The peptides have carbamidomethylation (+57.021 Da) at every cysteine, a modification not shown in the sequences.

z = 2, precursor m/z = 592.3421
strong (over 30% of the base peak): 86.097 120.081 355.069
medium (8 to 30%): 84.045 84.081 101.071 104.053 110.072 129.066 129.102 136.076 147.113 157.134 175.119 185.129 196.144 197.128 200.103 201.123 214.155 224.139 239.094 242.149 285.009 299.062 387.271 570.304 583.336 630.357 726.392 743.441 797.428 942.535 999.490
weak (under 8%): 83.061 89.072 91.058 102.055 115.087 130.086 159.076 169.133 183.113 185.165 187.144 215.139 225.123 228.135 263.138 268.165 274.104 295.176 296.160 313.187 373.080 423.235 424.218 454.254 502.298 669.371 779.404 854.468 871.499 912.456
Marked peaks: 175.12 -> y_1 +R, 387.27 -> y_3 +LV, 502.30 -> y_4 +D, 630.36 -> y_5 +Q, 743.44 -> y_6 +L, 871.50 -> y_7 +Q, 942.54 -> y_8 +A, 242.15 -> b_2 +QI, 313.19 -> b_3 +A, 854.47 -> y_7-NH3, 224.14 -> b_2-H2O, 225.12 -> b_2-NH3, 295.18 -> b_3-H2O, 296.16 -> b_3-NH3, 423.24 -> b_4-H2O, 424.22 -> b_4-NH3, 779.40 -> b_7-H2O, 101.07 -> a_1, 214.16 -> a_2, 583.34 -> parent-H2O²⁺, 200.10 -> internal AQ, 84.05 -> Q-NH3 immonium, 86.10 -> L/I immonium
Match: QIAQLQDLVR (99%)
PTMs: none | Formula: C51H90N16O16 | Theoretical neutral mass: 1182.6721 Da | Error: -2.0 ppm | Intensity explained: 47% | Bonds covered: 7 of 9 | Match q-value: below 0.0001 | Source protein: Syntaxin 5A (stx5a, A0A8C4HUZ9) | Order not fixed by the main ion series: Q1-I2, L8-V9
Probable second peptide in the scan: LASDAGVFFTR, charge 2, m/z 592.31; its peaks: 185.13 -> b_2, 570.30 -> y_4, 669.37 -> y_5, 726.39 -> y_6, 797.43 -> y_7, 912.46 -> y_8, 999.49 -> y_9

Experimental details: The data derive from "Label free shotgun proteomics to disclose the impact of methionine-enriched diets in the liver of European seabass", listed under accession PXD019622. This sample is of Dicentrarchus labrax origin. Experimental condition: material: liver; time: 85 days of feeding. Peptides were produced with trypsin as the protease. MS used: Q Exactive.